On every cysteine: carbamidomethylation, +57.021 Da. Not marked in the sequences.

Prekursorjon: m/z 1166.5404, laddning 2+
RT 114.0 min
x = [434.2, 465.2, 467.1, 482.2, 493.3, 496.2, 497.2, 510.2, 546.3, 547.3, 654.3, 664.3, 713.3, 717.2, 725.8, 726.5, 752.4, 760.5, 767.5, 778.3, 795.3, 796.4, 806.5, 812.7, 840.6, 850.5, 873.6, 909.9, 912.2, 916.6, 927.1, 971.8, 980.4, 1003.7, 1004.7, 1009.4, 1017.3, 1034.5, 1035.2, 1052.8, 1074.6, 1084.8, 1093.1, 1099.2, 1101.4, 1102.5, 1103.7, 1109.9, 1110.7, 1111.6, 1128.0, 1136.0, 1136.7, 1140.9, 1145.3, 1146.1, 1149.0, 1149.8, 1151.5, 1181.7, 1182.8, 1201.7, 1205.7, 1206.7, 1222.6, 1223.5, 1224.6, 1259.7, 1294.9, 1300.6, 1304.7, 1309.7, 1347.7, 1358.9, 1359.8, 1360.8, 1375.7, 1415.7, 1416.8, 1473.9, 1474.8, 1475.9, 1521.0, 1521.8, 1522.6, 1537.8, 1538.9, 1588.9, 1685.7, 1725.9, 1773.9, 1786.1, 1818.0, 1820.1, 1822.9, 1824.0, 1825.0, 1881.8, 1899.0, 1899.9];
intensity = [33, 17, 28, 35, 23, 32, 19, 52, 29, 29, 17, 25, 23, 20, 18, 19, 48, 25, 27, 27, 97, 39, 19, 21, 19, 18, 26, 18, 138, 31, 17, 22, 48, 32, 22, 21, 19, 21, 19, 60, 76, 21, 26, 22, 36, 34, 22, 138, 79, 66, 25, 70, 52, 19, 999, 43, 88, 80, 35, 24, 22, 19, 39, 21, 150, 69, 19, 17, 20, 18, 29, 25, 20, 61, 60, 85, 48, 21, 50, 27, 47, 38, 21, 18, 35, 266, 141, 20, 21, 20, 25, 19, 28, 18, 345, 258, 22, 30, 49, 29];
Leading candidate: (+43.01)-ANSGHPGMPMGAAPMAYTLWTK (0.85)
Modified residues: carbamylation on the N-terminus
Elemental formula: C102H154N28O29S3
Cleavages seen: 9 of 21
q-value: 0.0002
Taxon: Bacillus subtilis
Residues whose order the peaks leave open: N2-H5, P6-G7, P9-M10, G11-A12, P14-T18, W20-K22
Peaks accounted for:
y3: 434.2
a5: 482.2
b5-NH3: 493.3
b5: 510.2
y4: 547.3
b7: 664.3
b8-NH3: 778.3
b8: 795.3
b8+i: 796.4
y17²⁺: 912.2
y21²⁺: 1109.9
b12: 1151.5
y10: 1181.7
y10+i: 1182.8
b13: 1222.6
b13+i: 1223.5
y12: 1309.7
y14: 1537.8
y14+i: 1538.9
y17: 1822.9
y17+i: 1824.0
b19-NH3: 1881.8
b19: 1899.0
b19+i: 1899.9

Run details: Species sampled: Bacillus subtilis subsp. subtilis str. 168. Conditions of this sample: strain: 168 trp+; material: cells; extract: Lys-C digest; method: LTQ Orbitrap Elite, CID. Spectra were acquired by CID fragmentation. MS2 resolution: low (0.5 m/z tolerance).